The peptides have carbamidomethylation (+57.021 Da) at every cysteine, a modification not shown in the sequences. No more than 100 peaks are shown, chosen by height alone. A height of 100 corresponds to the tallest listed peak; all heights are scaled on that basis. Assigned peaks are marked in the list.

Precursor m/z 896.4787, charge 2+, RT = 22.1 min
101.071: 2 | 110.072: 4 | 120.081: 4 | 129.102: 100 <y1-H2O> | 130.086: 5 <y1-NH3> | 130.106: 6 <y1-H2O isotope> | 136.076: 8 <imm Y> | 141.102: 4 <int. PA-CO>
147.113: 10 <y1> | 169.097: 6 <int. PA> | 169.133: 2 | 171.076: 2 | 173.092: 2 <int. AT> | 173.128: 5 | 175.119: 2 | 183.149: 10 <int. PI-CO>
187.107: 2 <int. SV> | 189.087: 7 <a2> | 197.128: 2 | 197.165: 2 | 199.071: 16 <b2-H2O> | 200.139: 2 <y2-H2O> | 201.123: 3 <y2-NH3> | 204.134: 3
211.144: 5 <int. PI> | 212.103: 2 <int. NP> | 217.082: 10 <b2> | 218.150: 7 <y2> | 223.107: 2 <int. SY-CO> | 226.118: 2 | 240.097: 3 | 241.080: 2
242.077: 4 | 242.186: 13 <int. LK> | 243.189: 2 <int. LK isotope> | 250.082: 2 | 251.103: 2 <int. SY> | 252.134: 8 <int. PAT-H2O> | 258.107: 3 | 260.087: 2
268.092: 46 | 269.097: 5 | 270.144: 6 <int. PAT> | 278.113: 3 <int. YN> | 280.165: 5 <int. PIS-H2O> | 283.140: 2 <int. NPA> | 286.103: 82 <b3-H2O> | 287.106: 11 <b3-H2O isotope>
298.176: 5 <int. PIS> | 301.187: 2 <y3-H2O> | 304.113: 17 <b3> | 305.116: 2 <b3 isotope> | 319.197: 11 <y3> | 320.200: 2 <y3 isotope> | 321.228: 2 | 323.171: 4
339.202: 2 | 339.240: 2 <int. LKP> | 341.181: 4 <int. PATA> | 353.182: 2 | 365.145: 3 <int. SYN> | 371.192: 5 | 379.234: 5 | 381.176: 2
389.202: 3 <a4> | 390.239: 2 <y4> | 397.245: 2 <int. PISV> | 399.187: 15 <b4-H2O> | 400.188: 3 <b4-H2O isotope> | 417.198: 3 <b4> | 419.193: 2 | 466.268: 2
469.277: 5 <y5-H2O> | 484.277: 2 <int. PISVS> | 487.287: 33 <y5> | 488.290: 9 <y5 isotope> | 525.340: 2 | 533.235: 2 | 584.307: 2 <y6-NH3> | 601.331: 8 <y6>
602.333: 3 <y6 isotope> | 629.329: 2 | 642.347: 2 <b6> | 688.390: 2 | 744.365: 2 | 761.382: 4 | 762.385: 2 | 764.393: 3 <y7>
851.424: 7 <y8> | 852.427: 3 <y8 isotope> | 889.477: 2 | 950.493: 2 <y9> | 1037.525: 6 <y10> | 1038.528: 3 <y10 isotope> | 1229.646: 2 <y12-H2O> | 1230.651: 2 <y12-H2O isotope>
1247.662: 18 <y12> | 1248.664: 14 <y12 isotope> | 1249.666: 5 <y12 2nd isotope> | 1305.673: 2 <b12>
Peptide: DTSLKPISVSYNPATAK - confident, 99%
Calculated monoisotopic mass: 1790.9414 Da
Precursor mass error: +0.8 ppm
Explained intensity: 80%
Bonds covered: 15 of 16
Precursor neutral mass: 1790.943 Da
Stretches of unproven order: D1-T2

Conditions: The sample was obtained from Homo sapiens. Experimental condition: material: breast tumor biopsy tissue; clinical group: breast adenocarcinoma. Tandem mass spectra were obtained by HCD.